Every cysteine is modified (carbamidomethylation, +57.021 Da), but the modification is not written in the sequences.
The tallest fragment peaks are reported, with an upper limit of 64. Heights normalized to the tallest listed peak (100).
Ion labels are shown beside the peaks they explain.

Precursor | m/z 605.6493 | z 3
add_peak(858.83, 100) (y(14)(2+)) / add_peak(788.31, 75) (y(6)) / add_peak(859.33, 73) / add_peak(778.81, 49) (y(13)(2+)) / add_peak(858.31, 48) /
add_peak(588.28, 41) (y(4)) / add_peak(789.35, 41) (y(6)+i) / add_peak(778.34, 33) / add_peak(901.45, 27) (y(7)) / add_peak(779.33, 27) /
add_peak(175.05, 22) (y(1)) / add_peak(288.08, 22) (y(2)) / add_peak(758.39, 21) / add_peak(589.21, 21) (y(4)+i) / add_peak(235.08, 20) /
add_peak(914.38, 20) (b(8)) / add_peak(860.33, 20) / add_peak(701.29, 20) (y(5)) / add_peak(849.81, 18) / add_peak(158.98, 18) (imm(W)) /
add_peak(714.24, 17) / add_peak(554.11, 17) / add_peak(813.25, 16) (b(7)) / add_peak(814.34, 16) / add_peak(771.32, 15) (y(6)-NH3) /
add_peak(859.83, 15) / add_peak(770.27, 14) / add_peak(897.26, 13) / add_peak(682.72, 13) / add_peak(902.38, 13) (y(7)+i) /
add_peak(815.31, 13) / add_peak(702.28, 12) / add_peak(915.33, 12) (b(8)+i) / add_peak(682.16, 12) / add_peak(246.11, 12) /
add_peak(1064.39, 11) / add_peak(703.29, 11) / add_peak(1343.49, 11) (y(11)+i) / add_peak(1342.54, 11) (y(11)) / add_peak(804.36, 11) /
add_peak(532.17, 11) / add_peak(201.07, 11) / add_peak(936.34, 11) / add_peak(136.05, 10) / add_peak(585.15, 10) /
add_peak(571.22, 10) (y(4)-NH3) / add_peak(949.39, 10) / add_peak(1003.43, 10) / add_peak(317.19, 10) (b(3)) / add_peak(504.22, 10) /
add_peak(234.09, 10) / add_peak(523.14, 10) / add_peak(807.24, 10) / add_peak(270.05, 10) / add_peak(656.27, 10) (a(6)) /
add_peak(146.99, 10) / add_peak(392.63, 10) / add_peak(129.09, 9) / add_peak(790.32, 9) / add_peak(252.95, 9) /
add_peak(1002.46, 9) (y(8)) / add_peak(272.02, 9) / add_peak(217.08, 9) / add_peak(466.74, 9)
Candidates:
* VCGRPNETLSLNWIR, probability 0.99
Theoretical neutral mass: 1813.9257 Da; Precursor error: +0.2 ppm; Bond coverage: 11 of 14; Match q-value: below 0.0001; Protein match: Protein tas (Tery_3126, Q10ZR6); Position in protein: 87-101; Taxon: Trichodesmium erythraeum; Observed mass: 1813.926 Da; Order not shown by the fragments: P5-E7, N12-W13

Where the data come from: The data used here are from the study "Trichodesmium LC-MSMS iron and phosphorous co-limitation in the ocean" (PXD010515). Derived from Trichodesmium erythraeum IMS101. Peptides were produced with trypsin as the protease. Instrument: Orbitrap Fusion. Fragment masses are of low resolution, good to about 0.5 m/z.